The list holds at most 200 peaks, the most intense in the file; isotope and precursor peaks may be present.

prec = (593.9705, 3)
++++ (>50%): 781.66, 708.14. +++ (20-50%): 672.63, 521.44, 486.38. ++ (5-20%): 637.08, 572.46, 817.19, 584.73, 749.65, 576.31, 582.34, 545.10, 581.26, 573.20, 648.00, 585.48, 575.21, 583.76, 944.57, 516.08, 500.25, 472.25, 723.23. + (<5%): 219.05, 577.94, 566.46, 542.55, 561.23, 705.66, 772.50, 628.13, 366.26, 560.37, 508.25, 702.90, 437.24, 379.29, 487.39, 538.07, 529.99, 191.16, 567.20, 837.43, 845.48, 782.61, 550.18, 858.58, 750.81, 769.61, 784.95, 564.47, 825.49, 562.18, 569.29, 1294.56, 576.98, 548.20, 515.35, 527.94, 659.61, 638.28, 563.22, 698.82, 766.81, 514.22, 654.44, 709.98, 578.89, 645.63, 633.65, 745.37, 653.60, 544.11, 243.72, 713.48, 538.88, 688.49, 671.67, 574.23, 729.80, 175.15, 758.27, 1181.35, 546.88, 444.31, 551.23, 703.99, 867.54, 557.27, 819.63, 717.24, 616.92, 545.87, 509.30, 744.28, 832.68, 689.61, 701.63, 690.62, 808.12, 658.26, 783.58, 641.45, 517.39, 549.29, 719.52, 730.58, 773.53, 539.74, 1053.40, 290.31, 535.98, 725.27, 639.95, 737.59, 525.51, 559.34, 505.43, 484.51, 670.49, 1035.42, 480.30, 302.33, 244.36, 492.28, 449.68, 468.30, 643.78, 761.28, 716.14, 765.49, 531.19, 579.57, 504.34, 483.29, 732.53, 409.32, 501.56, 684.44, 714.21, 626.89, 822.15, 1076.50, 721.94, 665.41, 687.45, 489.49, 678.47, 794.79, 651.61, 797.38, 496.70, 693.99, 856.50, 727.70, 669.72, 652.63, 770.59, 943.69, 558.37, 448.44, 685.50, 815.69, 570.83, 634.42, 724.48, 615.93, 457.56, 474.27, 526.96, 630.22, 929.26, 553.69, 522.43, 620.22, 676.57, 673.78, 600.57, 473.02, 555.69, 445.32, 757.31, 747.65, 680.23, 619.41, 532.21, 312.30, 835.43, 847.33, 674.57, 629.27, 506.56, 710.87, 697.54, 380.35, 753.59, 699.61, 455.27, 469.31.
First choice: FAM[+15.9949]AAELSSEKIPVDR
Confidence: 0.99
Runners-up: n/a
PTMs: oxidation on M3
Monoisotopic mass: 1778.8873 Da
Precursor error: +1.3 ppm
Explained intensity: 50%
Protein match: glycerol-3-phosphate dehydrogenase (CGI_10005907, K1PW39)
Location: 522-537
Order taken from the database: L7-S8, S9-I12, P13-R16
Marked peaks:
781.66: y14(2+)
708.14: y13(2+)
672.63: y12(2+)
521.44: y14(3+)
486.38: y4
637.08: y11(2+) or b6
572.46: y10(2+)
817.19: y15(2+)
582.34: b11-H2O(2+) or y5-NH3
545.10: y15(3+)
581.26: y5-H2O
648.00: b12(2+)
219.05: b2
366.26: b3
508.25: b5
437.24: b4
487.39: y4 M+1
191.16: a2
837.43: b8
1294.56: b12

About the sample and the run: The sample comes from Magallana gigas. Conditions of this sample: material: gill mitochondria. The protease here was trypsin. Fragmentation type: CID. The fragment scans are low resolution (about ±0.5 m/z).